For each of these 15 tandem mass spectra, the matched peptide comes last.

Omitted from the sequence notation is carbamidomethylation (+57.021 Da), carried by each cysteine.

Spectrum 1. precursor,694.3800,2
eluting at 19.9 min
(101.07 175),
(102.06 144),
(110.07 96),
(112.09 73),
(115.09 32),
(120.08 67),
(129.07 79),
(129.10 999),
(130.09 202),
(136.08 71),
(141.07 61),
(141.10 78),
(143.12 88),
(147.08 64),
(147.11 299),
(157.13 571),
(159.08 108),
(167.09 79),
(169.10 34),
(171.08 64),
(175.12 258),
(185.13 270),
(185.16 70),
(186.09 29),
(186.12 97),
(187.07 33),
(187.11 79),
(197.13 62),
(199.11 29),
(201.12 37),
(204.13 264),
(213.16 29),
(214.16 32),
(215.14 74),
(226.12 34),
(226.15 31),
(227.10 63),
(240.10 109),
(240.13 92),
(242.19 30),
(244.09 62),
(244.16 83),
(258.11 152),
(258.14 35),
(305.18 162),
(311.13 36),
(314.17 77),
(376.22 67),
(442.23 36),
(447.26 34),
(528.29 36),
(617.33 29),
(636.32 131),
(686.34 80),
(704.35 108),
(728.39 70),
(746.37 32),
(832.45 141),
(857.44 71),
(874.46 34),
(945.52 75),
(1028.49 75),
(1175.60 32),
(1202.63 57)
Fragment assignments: 147.11: y1; 204.13: y2; 305.18: y3; 376.22: y4; 447.26: y5; 704.35: y7; 832.45: y8; 945.52: y9; 1202.63: y11; 185.13: b2; 314.17: b3; 442.23: b4; 129.10: y1-H2O; 130.09: y1-NH3; 186.12: y2-H2O; 187.11: y2-NH3; 686.34: y7-H2O; 528.29: y10-H2O²⁺; 157.13: a2; 101.07: immonium Q; 102.06: immonium E
Shortlist: {"AIEQLKEQAATGK with an M+1 precursor": 0.90}
Modified residues: none; Theoretical neutral mass: 1385.7514 Da; Backbone bonds with an ion: 10 of 12

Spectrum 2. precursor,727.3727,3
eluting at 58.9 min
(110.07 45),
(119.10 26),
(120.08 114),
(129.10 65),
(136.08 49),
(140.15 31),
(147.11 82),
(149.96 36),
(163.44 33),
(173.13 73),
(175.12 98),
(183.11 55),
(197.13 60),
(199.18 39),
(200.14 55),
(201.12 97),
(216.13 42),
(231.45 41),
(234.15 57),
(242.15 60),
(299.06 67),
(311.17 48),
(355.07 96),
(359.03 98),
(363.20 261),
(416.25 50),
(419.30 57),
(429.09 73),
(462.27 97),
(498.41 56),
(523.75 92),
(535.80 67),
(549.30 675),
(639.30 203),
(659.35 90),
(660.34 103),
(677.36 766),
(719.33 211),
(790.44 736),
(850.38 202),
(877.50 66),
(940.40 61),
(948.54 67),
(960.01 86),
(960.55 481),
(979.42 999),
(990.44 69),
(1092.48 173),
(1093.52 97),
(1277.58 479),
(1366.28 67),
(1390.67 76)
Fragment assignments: 175.12: y1; 363.20: y3; 462.27: y4; 549.30: y5; 677.36: y6; 790.44: y7; 960.55: y9; 719.33: b6; 850.38: b7; 979.42: b8; 1277.58: b11; 639.30: b11²⁺; 1390.67: b12; 659.35: y6-H2O; 660.34: y6-NH3; 535.80: y10-H2O²⁺; 183.11: a2; 242.15: int. IQ; 110.07: immonium H
Shortlist: {"(-17.03)-QVLEHEMEIQGLLQSVSTR": 0.99}
Modified residues: cyclisation to pyroglutamate on the N-terminus; Theoretical neutral mass: 2179.0943 Da; Precursor error: +0.9 ppm; Backbone bonds with an ion: 11 of 18

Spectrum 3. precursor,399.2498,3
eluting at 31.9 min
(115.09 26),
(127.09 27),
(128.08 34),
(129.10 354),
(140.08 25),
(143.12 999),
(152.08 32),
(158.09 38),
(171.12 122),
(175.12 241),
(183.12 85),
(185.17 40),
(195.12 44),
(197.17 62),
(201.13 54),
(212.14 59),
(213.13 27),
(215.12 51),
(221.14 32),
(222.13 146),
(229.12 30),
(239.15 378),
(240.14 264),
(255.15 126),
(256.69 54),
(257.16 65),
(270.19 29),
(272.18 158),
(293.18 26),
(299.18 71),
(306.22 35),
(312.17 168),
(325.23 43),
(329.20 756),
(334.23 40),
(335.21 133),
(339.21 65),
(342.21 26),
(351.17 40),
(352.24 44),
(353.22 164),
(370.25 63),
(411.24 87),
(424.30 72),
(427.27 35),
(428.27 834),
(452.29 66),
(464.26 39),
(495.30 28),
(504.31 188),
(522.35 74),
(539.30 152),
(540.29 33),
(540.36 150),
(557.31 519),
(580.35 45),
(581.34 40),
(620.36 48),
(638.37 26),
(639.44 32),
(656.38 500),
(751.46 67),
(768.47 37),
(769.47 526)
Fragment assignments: 175.12: y1; 272.18: y2; 329.20: y3; 428.27: y4; 557.31: y5; 656.38: y6; 769.47: y7; 639.44: b5; 158.09: y1-NH3; 255.15: y2-NH3; 312.17: y3-NH3; 411.24: y4-NH3; 539.30: y5-H2O; 638.37: y6-H2O; 751.46: b6-NH3; 201.13: int. VE-CO; 229.12: int. VE; 342.21: int. IVE
Shortlist: {"(+43.01)-RVKIVEVGPR": 0.99}
Modified residues: carbamylation on the N-terminus; Theoretical neutral mass: 1194.7197 Da; Precursor error: +6.6 ppm; Backbone bonds with an ion: 7 of 9

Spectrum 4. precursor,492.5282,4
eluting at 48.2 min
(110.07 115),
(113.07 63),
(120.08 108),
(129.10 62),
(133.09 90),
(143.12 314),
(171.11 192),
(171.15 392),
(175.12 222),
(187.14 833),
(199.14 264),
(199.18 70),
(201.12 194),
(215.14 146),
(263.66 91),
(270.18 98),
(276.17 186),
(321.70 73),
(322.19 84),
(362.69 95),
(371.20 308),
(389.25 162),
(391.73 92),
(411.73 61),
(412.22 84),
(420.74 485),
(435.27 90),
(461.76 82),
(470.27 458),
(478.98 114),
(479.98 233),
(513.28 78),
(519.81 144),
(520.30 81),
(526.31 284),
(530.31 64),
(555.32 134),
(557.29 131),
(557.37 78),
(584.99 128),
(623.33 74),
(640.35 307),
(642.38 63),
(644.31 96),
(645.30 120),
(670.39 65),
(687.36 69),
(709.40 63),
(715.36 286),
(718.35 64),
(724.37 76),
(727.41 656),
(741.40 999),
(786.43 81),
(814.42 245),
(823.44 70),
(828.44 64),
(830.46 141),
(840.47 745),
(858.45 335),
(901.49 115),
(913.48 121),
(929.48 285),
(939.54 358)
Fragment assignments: 175.12: y1; 276.17: y2; 389.25: y3; 526.31: y4; 263.66: y4²⁺; 640.35: y5; 741.40: y6; 371.20: y6²⁺; 840.47: y7; 420.74: y7²⁺; 939.54: y8; 470.27: y8²⁺; 519.81: y9²⁺; 555.32: y10²⁺; 584.99: y16³⁺; 215.14: b2; 670.39: b6; 727.41: b7; 858.45: b8; 929.48: b9; 724.37: y6-NH3; 362.69: y6-NH3²⁺; 823.44: y7-NH3; 411.73: y7-H2O²⁺; 412.22: y7-NH3²⁺; 461.76: y8-NH3²⁺; 709.40: b7-H2O; 187.14: a2; 830.46: a8; 901.49: a9; 143.12: int. LG-CO; 171.11: int. LG; 171.15: int. VV-CO; 199.14: int. VV; 201.12: int. VT; 270.18: int. AVV; 110.07: immonium H
Shortlist: {"TLARDLGMAVVVTNHITR": 0.99}
Modified residues: none; Theoretical neutral mass: 1966.0782 Da; Precursor error: +2.8 ppm; Backbone bonds with an ion: 13 of 17

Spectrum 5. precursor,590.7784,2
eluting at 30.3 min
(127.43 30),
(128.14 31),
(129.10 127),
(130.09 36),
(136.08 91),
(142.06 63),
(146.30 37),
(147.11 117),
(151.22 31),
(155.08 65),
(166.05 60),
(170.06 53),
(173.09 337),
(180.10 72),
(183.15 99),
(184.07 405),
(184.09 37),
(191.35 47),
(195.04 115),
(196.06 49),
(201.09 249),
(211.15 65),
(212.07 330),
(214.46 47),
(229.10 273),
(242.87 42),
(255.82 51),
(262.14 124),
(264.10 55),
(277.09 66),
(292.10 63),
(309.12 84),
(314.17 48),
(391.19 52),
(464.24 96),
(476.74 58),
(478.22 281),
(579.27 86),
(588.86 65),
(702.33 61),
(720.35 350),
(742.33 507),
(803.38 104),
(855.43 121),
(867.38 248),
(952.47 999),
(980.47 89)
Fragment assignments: 147.11: y1; 262.14: y2; 464.24: y4; 579.27: y5; 742.33: y6; 952.47: y8; 476.74: y8²⁺; 229.10: b2; 129.10: y1-H2O; 130.09: y1-NH3; 212.07: b2-NH3; 309.12: b3-NH3; 183.15: int. PL-CO; 211.15: int. PL; 136.08: immonium Y
Shortlist: {"NNPLYDTTN(+0.98)K": 0.95}
Modified residues: deamidation on N9; Theoretical neutral mass: 1179.5408 Da; Precursor error: +1.2 ppm; Backbone bonds with an ion: 6 of 9

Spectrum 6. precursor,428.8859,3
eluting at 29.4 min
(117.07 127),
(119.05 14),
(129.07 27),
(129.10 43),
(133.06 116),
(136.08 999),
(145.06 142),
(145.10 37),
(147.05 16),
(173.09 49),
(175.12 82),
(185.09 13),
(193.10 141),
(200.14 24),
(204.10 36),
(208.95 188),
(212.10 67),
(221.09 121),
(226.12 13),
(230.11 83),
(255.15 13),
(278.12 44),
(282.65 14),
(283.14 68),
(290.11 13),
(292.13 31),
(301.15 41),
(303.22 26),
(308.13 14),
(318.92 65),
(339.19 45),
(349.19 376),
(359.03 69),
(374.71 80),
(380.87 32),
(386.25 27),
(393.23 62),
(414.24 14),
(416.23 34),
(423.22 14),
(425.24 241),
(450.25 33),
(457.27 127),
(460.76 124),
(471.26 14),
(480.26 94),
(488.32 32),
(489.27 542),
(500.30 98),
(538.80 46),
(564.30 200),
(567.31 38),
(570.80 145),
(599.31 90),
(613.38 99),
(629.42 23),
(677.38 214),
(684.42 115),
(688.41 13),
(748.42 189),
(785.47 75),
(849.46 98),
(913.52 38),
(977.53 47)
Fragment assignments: 175.12: y1; 303.22: y2; 450.25: y3; 564.30: y4; 282.65: y4²⁺; 677.38: y5; 339.19: y5²⁺; 748.42: y6; 374.71: y6²⁺; 849.46: y7; 425.24: y7²⁺; 460.76: y8²⁺; 977.53: y9; 489.27: y9²⁺; 570.80: y10²⁺; 380.87: y10³⁺; 599.31: y11²⁺; 145.06: b2; 308.13: b3; 386.25: y3-CH4SO; 500.30: y4-CH4SO; 613.38: y5-CH4SO; 684.42: y6-CH4SO; 785.47: y7-CH4SO; 393.23: y7-CH4SO²⁺; 416.23: y7-H2O²⁺; 913.52: y9-CH4SO; 457.27: y9-CH4SO²⁺; 480.26: y9-H2O²⁺; 538.80: y10-CH4SO²⁺; 567.31: y11-CH4SO²⁺; 290.11: b3-H2O; 117.07: a2; 423.22: p-NH3³⁺; 129.07: int. GA; 145.10: int. AT-CO; 173.09: int. AT; 193.10: int. GY-CO; 212.10: int. GAT-H2O; 221.09: int. GY; 230.11: int. GAT; 278.12: int. GYG; 292.13: int. YGA; 301.15: int. GATA; 136.08: immonium Y
Shortlist: {"SGYGATALNM(+15.99)KR": 0.99}
Modified residues: oxidation on M10; Theoretical neutral mass: 1283.6292 Da; Precursor error: +5.2 ppm; Backbone bonds with an ion: 11 of 11

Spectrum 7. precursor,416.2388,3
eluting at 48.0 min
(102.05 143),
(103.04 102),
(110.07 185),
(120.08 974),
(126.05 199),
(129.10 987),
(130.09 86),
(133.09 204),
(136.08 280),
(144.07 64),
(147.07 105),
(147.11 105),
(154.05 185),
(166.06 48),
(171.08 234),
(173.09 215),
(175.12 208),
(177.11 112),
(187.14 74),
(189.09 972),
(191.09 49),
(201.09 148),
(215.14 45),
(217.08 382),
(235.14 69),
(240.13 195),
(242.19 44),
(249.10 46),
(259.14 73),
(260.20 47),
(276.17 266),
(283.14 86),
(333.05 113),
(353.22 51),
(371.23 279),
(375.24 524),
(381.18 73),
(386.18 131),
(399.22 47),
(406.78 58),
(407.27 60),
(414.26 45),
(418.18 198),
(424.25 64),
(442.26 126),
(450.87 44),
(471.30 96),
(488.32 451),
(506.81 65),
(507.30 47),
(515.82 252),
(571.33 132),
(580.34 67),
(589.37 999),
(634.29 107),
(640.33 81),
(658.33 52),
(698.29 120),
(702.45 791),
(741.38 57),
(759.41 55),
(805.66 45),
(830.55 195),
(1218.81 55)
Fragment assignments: 175.12: y1; 276.17: y2; 375.24: y3; 488.32: y4; 589.37: y5; 702.45: y6; 830.55: y7; 515.82: y9²⁺; 580.34: y10²⁺; 217.08: b2; 259.14: y2-NH3; 471.30: y4-NH3; 506.81: y9-H2O²⁺; 507.30: y9-NH3²⁺; 571.33: y10-H2O²⁺; 640.33: b6-H2O; 741.38: b7-H2O; 189.09: a2; 173.09: int. EA-CO; 187.14: int. LT-CO; 201.09: int. EA; 215.14: int. LT; 242.19: int. KL; 353.22: int. EKL-H2O; 371.23: int. EKL; 442.26: int. AEKL; 102.05: immonium E
Shortlist: {"SEAEKLTLVTR": 0.99}
Modified residues: none; Theoretical neutral mass: 1245.6929 Da; Precursor error: +1.4 ppm; Backbone bonds with an ion: 9 of 10

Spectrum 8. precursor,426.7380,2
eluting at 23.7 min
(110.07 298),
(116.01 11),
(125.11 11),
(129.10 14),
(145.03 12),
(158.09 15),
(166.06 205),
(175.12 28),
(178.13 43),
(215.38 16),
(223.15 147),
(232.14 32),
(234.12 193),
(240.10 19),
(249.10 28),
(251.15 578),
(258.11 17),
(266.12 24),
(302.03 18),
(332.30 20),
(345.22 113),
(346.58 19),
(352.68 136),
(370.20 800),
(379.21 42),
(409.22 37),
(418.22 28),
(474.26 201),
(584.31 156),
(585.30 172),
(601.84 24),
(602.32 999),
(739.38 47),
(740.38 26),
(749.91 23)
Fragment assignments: 175.12: y1; 232.14: y2; 345.22: y3; 474.26: y4; 602.32: y5; 739.38: y6; 370.20: y6²⁺; 251.15: b2; 379.21: b3; 158.09: y1-NH3; 584.31: y5-H2O; 585.30: y5-NH3; 223.15: a2; 418.22: p-NH3²⁺; 240.10: int. QE-H2O; 258.11: int. QE; 266.12: int. HQ; 110.07: immonium H
Shortlist: {"LHQELGR": 0.98}
Modified residues: none; Theoretical neutral mass: 851.4613 Da; Precursor error: +0.1 ppm; Backbone bonds with an ion: 6 of 6

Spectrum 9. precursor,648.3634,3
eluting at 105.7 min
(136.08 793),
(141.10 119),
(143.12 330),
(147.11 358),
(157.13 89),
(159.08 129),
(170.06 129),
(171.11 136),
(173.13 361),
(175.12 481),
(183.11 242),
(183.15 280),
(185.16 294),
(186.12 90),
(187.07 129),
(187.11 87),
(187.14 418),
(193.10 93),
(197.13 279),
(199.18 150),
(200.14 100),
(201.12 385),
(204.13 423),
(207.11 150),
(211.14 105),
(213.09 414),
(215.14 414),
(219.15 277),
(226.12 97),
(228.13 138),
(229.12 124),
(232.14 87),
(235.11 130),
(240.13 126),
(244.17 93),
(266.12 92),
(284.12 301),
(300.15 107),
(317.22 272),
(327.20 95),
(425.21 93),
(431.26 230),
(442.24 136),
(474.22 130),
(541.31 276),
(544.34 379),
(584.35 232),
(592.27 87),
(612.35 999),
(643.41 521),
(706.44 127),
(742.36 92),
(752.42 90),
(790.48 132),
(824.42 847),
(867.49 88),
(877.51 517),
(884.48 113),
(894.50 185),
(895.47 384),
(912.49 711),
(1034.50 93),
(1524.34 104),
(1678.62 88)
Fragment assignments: 147.11: y1; 204.13: y2; 317.22: y3; 431.26: y4; 544.34: y5; 643.41: y6; 790.48: y7; 877.51: y8; 442.24: b4; 541.31: b5; 612.35: b6; 824.42: b8; 895.47: b9; 186.12: y2-H2O; 187.11: y2-NH3; 425.21: b4-NH3; 584.35: a6; 284.12: int. APD; 300.15: int. EVA; 327.20: int. VLN
Shortlist: {"VRGEVAPDAK(+43.01)SFVLNLGK": 0.99}
Modified residues: carbamylation on K10; Theoretical neutral mass: 1942.0636 Da; Precursor error: +2.4 ppm; Backbone bonds with an ion: 13 of 17

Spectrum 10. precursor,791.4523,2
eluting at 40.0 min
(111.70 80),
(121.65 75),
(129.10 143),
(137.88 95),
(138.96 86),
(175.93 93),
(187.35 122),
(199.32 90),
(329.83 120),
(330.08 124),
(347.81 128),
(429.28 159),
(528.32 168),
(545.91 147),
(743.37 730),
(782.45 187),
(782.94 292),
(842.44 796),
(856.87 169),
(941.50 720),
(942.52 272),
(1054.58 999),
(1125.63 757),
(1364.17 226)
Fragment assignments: 743.37: y6; 842.44: y7; 941.50: y8; 1054.58: y9; 1125.63: y10; 528.32: b5; 782.45: p-H2O²⁺; 782.94: p-NH3²⁺
Shortlist: {"KTNLALVVGTHSWR": 0.90}
Modified residues: none; Theoretical neutral mass: 1580.8787 Da; Precursor error: +7.2 ppm; Backbone bonds with an ion: 5 of 13

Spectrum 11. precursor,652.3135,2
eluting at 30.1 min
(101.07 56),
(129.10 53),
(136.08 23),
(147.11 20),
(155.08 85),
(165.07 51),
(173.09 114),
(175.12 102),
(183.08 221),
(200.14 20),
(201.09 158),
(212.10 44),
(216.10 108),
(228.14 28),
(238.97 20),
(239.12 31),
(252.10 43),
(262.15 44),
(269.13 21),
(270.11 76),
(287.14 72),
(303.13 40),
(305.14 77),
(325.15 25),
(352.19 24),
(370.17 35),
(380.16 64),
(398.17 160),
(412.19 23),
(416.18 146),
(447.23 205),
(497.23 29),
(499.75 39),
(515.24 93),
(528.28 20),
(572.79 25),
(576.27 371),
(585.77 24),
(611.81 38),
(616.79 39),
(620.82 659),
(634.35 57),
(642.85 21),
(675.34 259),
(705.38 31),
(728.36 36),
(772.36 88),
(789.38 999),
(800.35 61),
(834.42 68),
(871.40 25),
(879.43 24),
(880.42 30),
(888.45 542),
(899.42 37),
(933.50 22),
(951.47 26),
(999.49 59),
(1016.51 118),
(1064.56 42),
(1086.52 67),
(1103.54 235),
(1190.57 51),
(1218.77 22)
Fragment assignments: 175.12: y1; 262.15: y2; 447.23: y4; 576.27: y5; 675.34: y6; 789.38: y7; 888.45: y8; 1016.51: y9; 1103.54: y10; 1190.57: y11; 201.09: b2; 416.18: b4; 515.24: b5; 728.36: b7; 772.36: y7-NH3; 999.49: y9-NH3; 1086.52: y10-NH3; 183.08: b2-H2O; 270.11: b3-H2O; 398.17: b4-H2O; 497.23: b5-H2O; 173.09: a2; 216.10: int. SQ; 303.13: int. SSQ; 101.07: immonium Q
Shortlist: {"(+42.01)-ASSQVNVEGQSR": 0.99}
Modified residues: acetylation on the N-terminus; Theoretical neutral mass: 1302.6164 Da; Precursor error: -3.0 ppm; Backbone bonds with an ion: 10 of 11

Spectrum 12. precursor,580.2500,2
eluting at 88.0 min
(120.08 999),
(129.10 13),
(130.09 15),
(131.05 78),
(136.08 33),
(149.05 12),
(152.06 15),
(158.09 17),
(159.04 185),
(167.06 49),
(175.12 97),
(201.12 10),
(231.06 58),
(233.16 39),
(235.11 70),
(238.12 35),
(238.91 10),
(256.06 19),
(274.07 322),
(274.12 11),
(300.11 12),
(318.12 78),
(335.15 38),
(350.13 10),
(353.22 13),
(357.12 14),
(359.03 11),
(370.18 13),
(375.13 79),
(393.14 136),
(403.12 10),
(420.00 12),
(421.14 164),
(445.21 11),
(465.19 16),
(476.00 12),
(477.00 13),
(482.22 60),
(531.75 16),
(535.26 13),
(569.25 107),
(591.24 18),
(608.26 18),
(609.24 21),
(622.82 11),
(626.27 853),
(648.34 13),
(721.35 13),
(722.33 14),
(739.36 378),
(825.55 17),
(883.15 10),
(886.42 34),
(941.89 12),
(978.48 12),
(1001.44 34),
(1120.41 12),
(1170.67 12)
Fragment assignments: 175.12: y1; 335.15: y2; 482.22: y3; 569.25: y4; 626.27: y5; 739.36: y6; 370.18: y6²⁺; 886.42: y7; 159.04: b1; 274.07: b2; 421.14: b3; 591.24: b5; 158.09: y1-NH3; 318.12: y2-NH3; 465.19: y3-NH3; 608.26: y5-H2O; 609.24: y5-NH3; 721.35: y6-H2O; 722.33: y6-NH3; 256.06: b2-H2O; 403.12: b3-H2O; 131.05: a1; 393.14: a3; 235.11: int. SF; 120.08: immonium F
Shortlist: {"(+43.01)-DDFLGSFCR": 0.99}
Modified residues: carbamylation on the N-terminus; Theoretical neutral mass: 1158.4764 Da; Precursor error: +7.8 ppm; Backbone bonds with an ion: 8 of 8

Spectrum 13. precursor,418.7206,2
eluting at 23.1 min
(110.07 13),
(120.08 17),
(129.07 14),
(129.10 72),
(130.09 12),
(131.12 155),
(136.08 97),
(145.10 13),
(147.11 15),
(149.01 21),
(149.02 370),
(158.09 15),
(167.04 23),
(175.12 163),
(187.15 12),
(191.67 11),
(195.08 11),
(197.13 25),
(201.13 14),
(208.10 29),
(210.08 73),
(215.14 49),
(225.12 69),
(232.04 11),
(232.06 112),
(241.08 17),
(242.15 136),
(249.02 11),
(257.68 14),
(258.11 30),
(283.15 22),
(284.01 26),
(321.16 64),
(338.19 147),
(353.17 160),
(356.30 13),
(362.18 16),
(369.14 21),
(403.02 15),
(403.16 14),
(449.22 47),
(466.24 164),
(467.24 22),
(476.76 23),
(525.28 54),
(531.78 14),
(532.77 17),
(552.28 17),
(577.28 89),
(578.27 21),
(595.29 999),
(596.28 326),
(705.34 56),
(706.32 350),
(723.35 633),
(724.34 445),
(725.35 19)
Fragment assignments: 175.12: y1; 338.19: y2; 466.24: y3; 595.29: y4; 723.35: y5; 362.18: y5²⁺; 242.15: b2; 158.09: y1-NH3; 321.16: y2-NH3; 449.22: y3-NH3; 577.28: y4-H2O; 705.34: y5-H2O; 706.32: y5-NH3; 353.17: y5-H2O²⁺; 225.12: b2-NH3; 258.11: int. QE; 136.08: immonium Y
Shortlist: {"IQEQYR": 0.99}
Modified residues: none; Theoretical neutral mass: 835.4188 Da; Precursor error: +9.4 ppm; Backbone bonds with an ion: 5 of 5

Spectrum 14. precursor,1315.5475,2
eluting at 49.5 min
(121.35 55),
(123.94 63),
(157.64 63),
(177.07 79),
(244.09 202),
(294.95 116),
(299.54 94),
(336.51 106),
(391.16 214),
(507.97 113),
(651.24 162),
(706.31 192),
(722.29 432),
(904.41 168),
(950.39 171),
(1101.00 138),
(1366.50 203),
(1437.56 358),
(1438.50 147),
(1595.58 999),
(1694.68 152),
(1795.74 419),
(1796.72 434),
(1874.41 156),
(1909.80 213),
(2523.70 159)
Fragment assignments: 706.31: y6; 1366.50: y12; 1694.68: y16; 1795.74: y17; 244.09: b2; 391.16: b3; 651.24: b5; 722.29: b6
Shortlist: {"DQFMEAITVSAAGDEDEDESGEER": 0.90}
Modified residues: none; Theoretical neutral mass: 2629.0610 Da; Precursor error: +7.4 ppm; Backbone bonds with an ion: 8 of 23

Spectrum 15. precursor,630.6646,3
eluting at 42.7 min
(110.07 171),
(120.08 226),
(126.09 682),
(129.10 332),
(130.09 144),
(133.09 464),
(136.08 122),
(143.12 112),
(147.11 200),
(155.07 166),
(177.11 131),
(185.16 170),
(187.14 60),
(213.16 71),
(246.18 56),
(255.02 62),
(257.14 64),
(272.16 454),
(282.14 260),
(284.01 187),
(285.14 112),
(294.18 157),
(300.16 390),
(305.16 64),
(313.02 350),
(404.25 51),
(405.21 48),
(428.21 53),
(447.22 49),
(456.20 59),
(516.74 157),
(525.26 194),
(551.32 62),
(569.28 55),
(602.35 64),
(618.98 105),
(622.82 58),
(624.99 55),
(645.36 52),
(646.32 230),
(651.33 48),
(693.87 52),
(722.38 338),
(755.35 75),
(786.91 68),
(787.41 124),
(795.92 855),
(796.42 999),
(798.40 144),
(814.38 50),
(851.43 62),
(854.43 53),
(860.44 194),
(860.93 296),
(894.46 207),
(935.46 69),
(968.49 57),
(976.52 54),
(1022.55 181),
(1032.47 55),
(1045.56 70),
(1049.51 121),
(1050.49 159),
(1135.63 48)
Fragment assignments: 147.11: y1; 246.18: y2; 404.25: y4; 551.32: y5; 894.46: y8; 1022.55: y9; 1135.63: y10; 693.87: y13²⁺; 722.38: y14²⁺; 795.92: y15²⁺; 860.44: y16²⁺; 300.16: b2; 447.22: b3; 755.35: b7; 129.10: y1-H2O; 130.09: y1-NH3; 786.91: y15-H2O²⁺; 851.43: y16-H2O²⁺; 282.14: b2-H2O; 814.38: b15-NH3²⁺; 143.12: a1; 272.16: a2; 624.99: p-NH3³⁺; 405.21: int. VFGT; 110.07: immonium H; 120.08: immonium F; 787.41: y15-H2O²⁺ 13C; 796.42: y15²⁺ 13C
Shortlist: {"(+42.01)-KEFGGGHIKDEVFGTVK": 0.95}
Modified residues: acetylation on the N-terminus; Theoretical neutral mass: 1888.9683 Da; Precursor error: +1.9 ppm; Backbone bonds with an ion: 11 of 16

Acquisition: The analysed material came from Homo sapiens. Proteolytic enzyme: trypsin. These are HCD spectra.